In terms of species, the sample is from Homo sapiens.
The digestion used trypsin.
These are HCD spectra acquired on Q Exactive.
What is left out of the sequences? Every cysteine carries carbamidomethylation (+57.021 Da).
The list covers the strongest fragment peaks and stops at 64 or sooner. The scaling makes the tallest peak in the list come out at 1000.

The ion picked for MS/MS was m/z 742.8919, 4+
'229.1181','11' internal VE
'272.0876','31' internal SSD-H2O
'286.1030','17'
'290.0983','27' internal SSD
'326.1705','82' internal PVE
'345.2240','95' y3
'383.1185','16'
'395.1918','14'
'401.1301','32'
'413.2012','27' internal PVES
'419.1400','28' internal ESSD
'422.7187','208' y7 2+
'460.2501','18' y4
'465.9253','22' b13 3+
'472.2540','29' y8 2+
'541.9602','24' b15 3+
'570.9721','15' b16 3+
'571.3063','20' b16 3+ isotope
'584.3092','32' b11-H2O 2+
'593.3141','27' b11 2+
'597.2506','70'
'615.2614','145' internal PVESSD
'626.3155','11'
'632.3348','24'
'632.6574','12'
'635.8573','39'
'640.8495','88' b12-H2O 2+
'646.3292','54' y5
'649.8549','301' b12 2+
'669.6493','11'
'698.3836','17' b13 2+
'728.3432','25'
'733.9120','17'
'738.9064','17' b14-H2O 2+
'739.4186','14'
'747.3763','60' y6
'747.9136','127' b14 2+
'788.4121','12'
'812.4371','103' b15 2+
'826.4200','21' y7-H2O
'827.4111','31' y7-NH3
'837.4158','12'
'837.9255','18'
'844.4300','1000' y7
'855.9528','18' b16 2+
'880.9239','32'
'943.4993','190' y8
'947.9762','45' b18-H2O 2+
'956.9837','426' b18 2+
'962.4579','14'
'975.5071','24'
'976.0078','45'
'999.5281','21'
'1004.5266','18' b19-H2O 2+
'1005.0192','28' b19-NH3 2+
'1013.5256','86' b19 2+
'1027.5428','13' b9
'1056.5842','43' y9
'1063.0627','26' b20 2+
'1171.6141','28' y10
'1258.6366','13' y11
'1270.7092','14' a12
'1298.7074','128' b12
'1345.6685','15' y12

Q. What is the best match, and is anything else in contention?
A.
- LRTKVENGEGTIPVESSDIVPTWDGIR 99%